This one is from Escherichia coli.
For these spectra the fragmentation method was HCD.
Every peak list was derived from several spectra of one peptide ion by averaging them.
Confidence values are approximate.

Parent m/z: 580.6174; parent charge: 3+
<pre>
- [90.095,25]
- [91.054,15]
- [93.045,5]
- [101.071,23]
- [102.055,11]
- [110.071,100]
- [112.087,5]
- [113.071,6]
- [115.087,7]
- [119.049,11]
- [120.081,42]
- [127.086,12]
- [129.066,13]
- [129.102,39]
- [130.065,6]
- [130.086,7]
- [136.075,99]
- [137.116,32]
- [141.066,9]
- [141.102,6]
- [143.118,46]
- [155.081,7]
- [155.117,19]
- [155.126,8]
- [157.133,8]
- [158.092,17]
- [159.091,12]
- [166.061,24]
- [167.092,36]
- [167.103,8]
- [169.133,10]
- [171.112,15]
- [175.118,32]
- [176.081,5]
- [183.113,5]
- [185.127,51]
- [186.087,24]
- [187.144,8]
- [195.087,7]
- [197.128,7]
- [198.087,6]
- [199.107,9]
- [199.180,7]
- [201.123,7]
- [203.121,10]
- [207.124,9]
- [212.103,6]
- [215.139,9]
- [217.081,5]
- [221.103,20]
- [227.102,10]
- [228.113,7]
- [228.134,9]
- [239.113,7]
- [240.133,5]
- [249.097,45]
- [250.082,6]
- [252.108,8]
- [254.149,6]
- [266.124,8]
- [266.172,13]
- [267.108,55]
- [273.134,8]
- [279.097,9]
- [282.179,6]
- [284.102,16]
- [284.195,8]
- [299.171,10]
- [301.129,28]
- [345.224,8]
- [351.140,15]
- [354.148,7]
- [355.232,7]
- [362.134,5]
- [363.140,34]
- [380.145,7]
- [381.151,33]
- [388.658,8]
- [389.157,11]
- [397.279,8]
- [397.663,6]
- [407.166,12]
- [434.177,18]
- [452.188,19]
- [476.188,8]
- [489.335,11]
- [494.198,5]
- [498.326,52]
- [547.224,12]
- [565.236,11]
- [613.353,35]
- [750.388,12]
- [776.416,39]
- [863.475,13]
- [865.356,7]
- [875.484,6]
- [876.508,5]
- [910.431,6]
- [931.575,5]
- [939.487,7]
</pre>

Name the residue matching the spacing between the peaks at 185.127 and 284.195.
The step is 99.068; valine (V) has residue mass 99.068 and matches it.

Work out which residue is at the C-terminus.
Arginine, R.

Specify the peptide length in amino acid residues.
Its length is 15 residues.

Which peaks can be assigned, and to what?
imm H at 110.07, imm Y at 136.08, y1 at 185.13, a2 at 273.13, y2 at 284.20, b2 at 301.13, b6^2 at 354.15, int. YDT-H2O at 362.13, int. YDT at 380.15, b7-H2O^2 at 388.66, y3 at 397.28, b7^2 at 397.66, int. PHGD at 407.17, int. PHGDS at 494.20, y4 at 498.33, int. PHGDSA at 565.24, y5 at 613.35, y6 at 776.42, b8 at 865.36, y7 at 875.48

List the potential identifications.
YHPHGDSAVYDTIVR[+10.0083]
Confidence: very high, 99%
Other possibilities: none close

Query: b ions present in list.
b2, b6, b7 and b8.

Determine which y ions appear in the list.
y1, y2, y3, y4, y5, y6 and y7.

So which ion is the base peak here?
For m/z 110.071, the assignment is imm H: the immonium ion of histidine.